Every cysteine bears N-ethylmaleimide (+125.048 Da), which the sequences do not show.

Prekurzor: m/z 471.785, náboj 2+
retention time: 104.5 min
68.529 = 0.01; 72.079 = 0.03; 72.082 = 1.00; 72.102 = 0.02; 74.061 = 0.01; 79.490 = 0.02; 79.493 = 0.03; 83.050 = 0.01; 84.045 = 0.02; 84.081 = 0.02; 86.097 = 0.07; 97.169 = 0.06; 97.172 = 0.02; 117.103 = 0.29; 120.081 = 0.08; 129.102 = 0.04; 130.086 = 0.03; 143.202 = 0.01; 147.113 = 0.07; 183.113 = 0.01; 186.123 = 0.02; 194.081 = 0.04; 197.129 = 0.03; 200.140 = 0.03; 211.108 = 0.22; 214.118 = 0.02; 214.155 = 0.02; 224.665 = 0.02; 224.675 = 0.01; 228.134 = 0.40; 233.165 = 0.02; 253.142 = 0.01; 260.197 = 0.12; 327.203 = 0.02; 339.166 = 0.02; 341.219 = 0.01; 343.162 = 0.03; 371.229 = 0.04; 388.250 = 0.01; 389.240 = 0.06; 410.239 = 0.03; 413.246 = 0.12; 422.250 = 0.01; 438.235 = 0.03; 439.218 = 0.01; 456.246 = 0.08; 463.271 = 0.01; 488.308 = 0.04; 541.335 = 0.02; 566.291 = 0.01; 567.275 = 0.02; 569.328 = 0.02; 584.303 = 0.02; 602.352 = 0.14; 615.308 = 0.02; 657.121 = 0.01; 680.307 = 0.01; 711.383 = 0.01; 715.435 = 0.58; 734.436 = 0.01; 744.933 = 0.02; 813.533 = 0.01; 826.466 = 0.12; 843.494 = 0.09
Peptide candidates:
  VQLNVELK (confidence 99%)
Chemical formula: C42H75N11O13
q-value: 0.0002
Organism: Drosophila melanogaster
Neutral mass: 941.555 Da
Order taken from the database: none
Matched peaks:
* 72.082 = imm V
* 715.435 = y6
* 228.134 = b2
* 211.108 = b2-NH3
* 602.352 = y5
* 260.197 = y2
* 826.466 = y7-NH3
* 413.246 = y7-H2O^2
* 843.494 = y7
* 456.246 = LNVE internal
* 86.097 = imm L/I
* 147.113 = y1
* 389.240 = y3
* 488.308 = y4
* 129.102 = y1-H2O
* 371.229 = y3-H2O
* 130.086 = y1-NH3
* 438.235 = b4-NH3
* 200.140 = a2
* 343.162 = NVE internal
* 327.203 = LNV internal
* 84.081 = imm K-NH3
* 186.123 = NV-CO internal
* 84.045 = imm E-H2O
* 214.118 = NV internal
* 463.271 = prec-NH3^2
* 341.219 = b3
* 422.250 = y7^2

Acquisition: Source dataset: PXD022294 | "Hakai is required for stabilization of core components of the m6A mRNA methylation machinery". The sample was sourced from Drosophila melanogaster. The sample: strain: S2R+; material: cells; genotype: control knockdown (lacZ dsRNA). Digestion protease: trypsin. Fragmentation by HCD; spectra measured on Q Exactive Plus.